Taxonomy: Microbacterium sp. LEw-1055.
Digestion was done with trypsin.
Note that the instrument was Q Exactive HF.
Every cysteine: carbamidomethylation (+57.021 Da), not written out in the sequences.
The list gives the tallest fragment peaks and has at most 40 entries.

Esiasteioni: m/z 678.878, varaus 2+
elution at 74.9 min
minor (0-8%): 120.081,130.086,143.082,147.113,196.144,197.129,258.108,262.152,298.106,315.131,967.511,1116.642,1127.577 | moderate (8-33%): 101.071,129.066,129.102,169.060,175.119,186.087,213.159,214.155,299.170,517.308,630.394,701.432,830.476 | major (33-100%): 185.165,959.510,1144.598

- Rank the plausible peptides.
  VIGQEEAIAALSR
Certainty: secure, 99%
Other contenders: none in contention

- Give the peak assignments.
  101.071 imm(Q), 143.082 internal-AA, 175.119 y1+, 185.165 a2+, 186.087 internal-GQ, 213.159 b2+, 258.108 internal-QE, 262.152 y2+, 299.170 internal-IGQ, 315.131 internal-GQE, 517.308 y5+, 630.394 y6+, 701.432 y7+, 830.476 y8+, 959.510 y9+, 1127.577 y11-NH3+, 1144.598 y11+

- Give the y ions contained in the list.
  y1, y2, y5, y6, y7, y8, y9 and y11.

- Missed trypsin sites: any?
  No site was missed.

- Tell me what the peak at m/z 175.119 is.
  You are looking at y1+ at m/z 175.119, which corresponds to the last residue (R), charge 1+.